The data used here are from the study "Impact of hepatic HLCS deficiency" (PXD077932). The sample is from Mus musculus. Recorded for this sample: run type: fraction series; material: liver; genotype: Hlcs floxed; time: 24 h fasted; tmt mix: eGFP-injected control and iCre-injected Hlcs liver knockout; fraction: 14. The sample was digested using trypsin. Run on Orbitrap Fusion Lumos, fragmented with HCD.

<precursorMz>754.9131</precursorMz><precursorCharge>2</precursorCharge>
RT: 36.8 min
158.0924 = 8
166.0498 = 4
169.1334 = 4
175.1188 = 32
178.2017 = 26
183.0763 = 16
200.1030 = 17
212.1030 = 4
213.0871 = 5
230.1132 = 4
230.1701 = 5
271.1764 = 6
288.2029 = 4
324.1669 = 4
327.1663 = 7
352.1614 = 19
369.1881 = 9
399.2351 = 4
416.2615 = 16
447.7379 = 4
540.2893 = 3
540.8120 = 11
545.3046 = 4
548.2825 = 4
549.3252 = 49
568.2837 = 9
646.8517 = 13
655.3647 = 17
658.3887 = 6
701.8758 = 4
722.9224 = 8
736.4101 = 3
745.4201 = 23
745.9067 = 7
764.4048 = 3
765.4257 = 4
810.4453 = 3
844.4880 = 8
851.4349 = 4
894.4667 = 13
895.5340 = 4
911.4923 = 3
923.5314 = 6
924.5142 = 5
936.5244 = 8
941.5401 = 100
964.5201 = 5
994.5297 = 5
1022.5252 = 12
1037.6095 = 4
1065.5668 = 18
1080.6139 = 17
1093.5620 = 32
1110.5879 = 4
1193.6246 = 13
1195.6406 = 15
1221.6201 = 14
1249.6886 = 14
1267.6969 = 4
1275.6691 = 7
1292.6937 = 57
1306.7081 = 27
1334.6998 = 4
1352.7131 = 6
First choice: AQPDRPVSLEQLR (confidence 0.99)
Matched intensity: 77%
Bond coverage: 10 of 12
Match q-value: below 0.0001
Species: Mus musculus
Stretches of unproven order: A1-Q2, P3-D4
Assignments: y1-NH3 158.0924, y1 175.1188, b2-NH3 183.0763, b2 200.1030, int(PD) 213.0871, y2-NH3 271.1764, y2 288.2029, b6-H2O^2 324.1669, int(PDR) 369.1881, y3-NH3 399.2351, y3 416.2615, a5 540.2893, y9-NH3^2 540.8120, y4 545.3046, y9^2 549.3252, b5 568.2837, y11-NH3^2 646.8517, y11^2 655.3647, y5 658.3887, a7 736.4101, y6 745.4201, p-H2O^2 745.9067, b7 764.4048, y7 844.4880, b8 851.4349, y8-H2O 923.5314, y8-NH3 924.5142, a9 936.5244, y8 941.5401, b9 964.5201, a10 1065.5668, y9-NH3 1080.6139, b10 1093.5620, a11 1193.6246, y10-NH3 1195.6406, b11 1221.6201, y11-NH3 1292.6937, a12 1306.7081, b12 1334.6998